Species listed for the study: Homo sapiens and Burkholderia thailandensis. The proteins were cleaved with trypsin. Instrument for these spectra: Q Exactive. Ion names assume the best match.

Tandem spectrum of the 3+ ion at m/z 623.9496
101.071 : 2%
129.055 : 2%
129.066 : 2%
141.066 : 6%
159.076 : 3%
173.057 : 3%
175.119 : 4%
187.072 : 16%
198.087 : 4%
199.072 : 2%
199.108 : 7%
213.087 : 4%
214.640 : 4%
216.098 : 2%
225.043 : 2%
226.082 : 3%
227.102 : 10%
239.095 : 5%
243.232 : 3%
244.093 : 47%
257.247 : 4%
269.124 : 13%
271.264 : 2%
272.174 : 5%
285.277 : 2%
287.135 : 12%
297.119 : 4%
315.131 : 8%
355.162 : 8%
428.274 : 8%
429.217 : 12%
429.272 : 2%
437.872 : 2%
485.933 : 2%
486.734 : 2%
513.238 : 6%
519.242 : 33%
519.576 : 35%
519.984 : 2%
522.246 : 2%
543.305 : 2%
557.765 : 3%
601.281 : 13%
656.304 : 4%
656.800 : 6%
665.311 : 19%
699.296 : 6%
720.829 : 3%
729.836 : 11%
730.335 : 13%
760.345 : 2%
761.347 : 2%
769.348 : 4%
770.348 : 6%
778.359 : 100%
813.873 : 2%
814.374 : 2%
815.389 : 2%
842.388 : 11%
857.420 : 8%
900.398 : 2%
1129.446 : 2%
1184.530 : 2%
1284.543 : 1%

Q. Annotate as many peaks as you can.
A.
ion	m/z
y1	175.119
y2	272.174
y3	428.274
y3^2	214.640
y4	543.305
y8	857.420
y8^2	429.217
y9^2	486.734
y10^2	522.246
y11^2	557.765
y12^2	601.281
y13^2	665.311
y14^2	729.836
y15^2	778.359
y16^2	813.873
y17^2	842.388
b2	187.072
b3	244.093
b4	315.131
y7-NH3	769.348
y10-H2O^2	513.238
y12-NH3	1184.530
y13-H2O^2	656.304
y13-NH3^2	656.800
y14-H2O^2	720.829
b3-H2O	226.082
b4-H2O	297.119
a2	159.076
a3	216.098
a4	287.135
int. GA	129.066
int. DG	173.057
int. PE-CO	199.108
int. PE	227.102
int. PEQ	355.162
imm Q	101.071
y14^2 isotope	730.335
y16^2 isotope	814.374

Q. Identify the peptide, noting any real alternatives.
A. ADGAPEQSAADAGGEDRPR 0.99

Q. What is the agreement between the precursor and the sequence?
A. The error is +1.1 ppm, given a calculated m/z of 623.9489.

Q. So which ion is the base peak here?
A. The annotation at m/z 778.359 is y15^2, which stands for the last 15 residues (PEQSAADAGGEDRPR), charge 2+.